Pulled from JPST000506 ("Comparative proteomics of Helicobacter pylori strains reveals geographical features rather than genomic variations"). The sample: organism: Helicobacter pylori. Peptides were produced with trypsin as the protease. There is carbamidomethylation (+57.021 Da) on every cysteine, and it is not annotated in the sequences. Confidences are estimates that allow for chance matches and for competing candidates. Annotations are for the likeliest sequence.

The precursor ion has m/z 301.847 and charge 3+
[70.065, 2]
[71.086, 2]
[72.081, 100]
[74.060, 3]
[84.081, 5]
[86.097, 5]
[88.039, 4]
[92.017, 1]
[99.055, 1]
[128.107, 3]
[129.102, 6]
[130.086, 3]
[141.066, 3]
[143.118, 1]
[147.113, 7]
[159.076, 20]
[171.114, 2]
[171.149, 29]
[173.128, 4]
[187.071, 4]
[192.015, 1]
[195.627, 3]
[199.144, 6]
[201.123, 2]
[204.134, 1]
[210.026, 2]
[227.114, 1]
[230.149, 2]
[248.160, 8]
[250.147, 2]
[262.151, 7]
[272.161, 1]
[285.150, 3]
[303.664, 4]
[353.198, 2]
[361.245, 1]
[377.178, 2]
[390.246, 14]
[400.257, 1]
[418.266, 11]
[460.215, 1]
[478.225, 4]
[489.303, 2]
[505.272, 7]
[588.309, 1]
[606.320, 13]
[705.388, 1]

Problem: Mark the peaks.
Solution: 147.113 = y1 +K | 74.060 = y1++ | 390.246 = y3 +SR | 195.627 = y3++ | 505.272 = y4 +D | 606.320 = y5 +T | 303.664 = y5++ | 705.388 = y6 +V | 353.198 = y6++ | 199.144 = b2 +VV | 129.102 = y1-H2O | 130.086 = y1-NH3 | 588.309 = y5-H2O | 171.149 = a2 | 173.128 = int. VT-CO | 201.123 = int. VT | 460.215 = int. TDSR | 72.081 = imm. V | 84.081 = imm. K-NH3 | 88.039 = imm. D

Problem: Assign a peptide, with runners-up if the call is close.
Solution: VVVTDSRK, 99%